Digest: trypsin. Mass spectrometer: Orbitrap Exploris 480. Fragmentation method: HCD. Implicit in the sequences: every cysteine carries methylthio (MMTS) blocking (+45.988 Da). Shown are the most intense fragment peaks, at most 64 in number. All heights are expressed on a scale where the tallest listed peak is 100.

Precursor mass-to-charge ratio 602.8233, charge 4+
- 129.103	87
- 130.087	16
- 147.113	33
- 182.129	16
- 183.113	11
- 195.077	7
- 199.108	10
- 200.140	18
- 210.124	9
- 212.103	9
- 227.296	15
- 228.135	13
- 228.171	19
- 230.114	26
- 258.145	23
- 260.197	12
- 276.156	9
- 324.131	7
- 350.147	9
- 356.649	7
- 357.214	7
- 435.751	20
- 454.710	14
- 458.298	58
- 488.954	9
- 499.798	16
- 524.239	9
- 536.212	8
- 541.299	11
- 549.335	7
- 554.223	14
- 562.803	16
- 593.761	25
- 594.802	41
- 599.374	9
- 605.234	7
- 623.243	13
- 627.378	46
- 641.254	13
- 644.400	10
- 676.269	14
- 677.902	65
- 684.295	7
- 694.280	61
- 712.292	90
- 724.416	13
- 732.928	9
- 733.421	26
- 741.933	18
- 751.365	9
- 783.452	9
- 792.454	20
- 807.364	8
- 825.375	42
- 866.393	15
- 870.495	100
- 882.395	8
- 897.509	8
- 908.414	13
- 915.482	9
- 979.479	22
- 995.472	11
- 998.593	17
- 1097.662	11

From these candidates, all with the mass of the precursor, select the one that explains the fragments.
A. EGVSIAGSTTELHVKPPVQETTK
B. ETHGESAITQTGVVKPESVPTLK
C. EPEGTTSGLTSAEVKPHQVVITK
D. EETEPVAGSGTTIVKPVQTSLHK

ETHGESAITQTGVVKPESVPTLK, option B. The matched b and y ions number 1 for A, 19 for B, 2 for C and 1 for D.

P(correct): 0.99
Peak identities: {"129.103": "y1-H2O", "130.087": "y1-NH3", "147.113": "y1", "199.108": "internal-PT", "212.103": "internal-TQ-H2O", "228.171": "internal-VK", "230.114": "internal-TQ", "258.145": "internal-TGV", "260.197": "y2", "324.131": "internal-HGE", "350.147": "b3-H2O", "356.649": "b7^2", "357.214": "internal-TGVV", "435.751": "y8^2", "454.710": "b9-H2O^2", "458.298": "y4", "499.798": "y9^2", "536.212": "b5-H2O", "549.335": "y10^2", "554.223": "b5", "623.243": "b6-H2O", "627.378": "y12^2", "641.254": "b6", "644.400": "y6", "677.902": "y13^2", "684.295": "a7", "694.280": "b7-H2O", "712.292": "b7", "732.928": "y14-H2O^2", "733.421": "y14-NH3^2", "741.933": "y14^2", "783.452": "y15-H2O^2", "792.454": "y15^2", "807.364": "b8-H2O", "825.375": "b8", "870.495": "y8", "908.414": "b9-H2O", "998.593": "y9", "1097.662": "y10"}